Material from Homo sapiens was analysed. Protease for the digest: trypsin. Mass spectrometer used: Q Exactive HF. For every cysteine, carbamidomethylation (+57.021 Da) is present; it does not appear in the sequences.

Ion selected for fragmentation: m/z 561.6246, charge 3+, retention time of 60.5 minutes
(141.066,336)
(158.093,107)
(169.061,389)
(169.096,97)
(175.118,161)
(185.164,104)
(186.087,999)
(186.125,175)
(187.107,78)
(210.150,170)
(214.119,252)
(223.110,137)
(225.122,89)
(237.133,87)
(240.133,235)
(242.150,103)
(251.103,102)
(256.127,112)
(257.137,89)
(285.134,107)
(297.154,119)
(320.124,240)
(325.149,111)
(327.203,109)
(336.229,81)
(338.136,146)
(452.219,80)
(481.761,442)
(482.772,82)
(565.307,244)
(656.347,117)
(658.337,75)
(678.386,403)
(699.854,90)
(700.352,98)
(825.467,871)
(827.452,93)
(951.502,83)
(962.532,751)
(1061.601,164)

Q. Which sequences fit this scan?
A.
1) ANVSSYVHFLLNYR (confidence 0.99)

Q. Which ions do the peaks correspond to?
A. 158.093 = a(2), 169.061 = b(2)-NH3, 169.096 = internal-VS-H2O, 175.118 = y(1), 186.087 = b(2), 186.125 = internal-NV-CO, 187.107 = internal-VS, 214.119 = internal-NV, 237.133 = internal-VH, 251.103 = internal-SY, 257.137 = internal-HF-CO, 285.134 = internal-HF, 320.124 = internal-SSY-H2O, 338.136 = internal-SSY, 452.219 = y(3), 481.761 = y(7)^2, 565.307 = y(4), 656.347 = y(10)^2, 678.386 = y(5), 699.854 = y(11)^2, 700.352 = y(11)^2+i, 825.467 = y(6), 962.532 = y(7), 1061.601 = y(8)